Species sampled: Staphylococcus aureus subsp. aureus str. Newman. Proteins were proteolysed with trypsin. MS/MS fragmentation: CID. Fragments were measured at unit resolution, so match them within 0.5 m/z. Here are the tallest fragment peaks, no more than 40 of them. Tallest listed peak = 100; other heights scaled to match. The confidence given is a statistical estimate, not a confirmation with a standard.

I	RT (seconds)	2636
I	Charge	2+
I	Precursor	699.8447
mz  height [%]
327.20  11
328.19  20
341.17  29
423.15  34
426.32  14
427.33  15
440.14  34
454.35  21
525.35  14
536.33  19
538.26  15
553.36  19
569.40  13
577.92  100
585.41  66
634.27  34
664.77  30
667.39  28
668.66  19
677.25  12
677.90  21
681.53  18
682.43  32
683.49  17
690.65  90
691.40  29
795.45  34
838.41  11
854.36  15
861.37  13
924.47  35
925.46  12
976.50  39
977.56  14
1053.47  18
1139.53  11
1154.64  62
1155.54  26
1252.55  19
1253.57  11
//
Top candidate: MLTEEKEDYLK (confidence 0.99)
Modified residues: none; Error: +0.0 ppm; Explained intensity: 57%; Backbone bonds with an ion: 10 of 10; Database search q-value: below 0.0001; Protein: Manganese transport regulator (feoA, A0A0H3K6K5); Protein positions: 1-11; Precursor neutral mass: 1397.675 Da
Assigned peaks: 423.15 = y3, 538.26 = y4, 667.39 = y5, 795.45 = y6, 924.47 = y7, 1053.47 = y8, 1154.64 = y9, 577.92 = y9^2, 634.27 = y10^2, 861.37 = b7, 976.50 = b8, 1139.53 = b9, 1252.55 = b10, 328.19 = b3-H2O, 690.65 = p-H2O^2, 925.46 = y7 iso1, 977.56 = b8 iso1, 1155.54 = y9 iso1, 1253.57 = b10 iso1